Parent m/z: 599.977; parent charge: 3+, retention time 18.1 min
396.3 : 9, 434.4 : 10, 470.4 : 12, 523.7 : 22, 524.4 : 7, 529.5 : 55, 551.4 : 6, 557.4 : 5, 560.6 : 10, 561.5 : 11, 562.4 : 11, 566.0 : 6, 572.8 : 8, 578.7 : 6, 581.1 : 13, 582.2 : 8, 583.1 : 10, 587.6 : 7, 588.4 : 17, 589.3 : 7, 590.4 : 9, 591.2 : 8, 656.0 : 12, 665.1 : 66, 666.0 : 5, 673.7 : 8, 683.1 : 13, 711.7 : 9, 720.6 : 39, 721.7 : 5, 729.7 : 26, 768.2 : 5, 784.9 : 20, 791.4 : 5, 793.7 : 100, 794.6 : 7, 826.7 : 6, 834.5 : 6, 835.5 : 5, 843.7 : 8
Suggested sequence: IVKEPTSHDNKDIC(pam)K 0.70
Precursor neutral mass: 1796.909 Da
Annotated peaks: 793.7: y13²⁺, 665.1: y11²⁺, 529.5: y13³⁺, 729.7: y12²⁺, 683.1: b12²⁺, 470.4: b4, 656.0: y11-H2O²⁺, 561.5: b10²⁺, 434.4: y3, 396.3: y6²⁺, 566.0: y9²⁺, 826.7: b14²⁺, 791.4: y6

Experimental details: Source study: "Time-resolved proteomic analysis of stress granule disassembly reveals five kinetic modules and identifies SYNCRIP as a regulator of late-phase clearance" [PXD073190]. organism=Homo sapiens. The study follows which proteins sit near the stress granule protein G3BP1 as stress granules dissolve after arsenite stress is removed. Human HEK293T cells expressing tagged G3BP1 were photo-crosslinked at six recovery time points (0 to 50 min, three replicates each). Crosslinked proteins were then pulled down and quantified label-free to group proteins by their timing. Conditions of this sample: strain: HEK293T; material: stress granule cores (cells); genotype: Halo-FLAG-G3BP1 expression; treatment: sodium arsenite stress then recovery, VL1 UV crosslinking; dose: 300 µM arsenite, 30 min; extract: anti-FLAG immunoprecipitation of G3BP1-proximal proteins. The protease here was trypsin. The instrument was LTQ Orbitrap, and the fragmentation method was CID. Expect fragment mass errors of up to 0.5 m/z.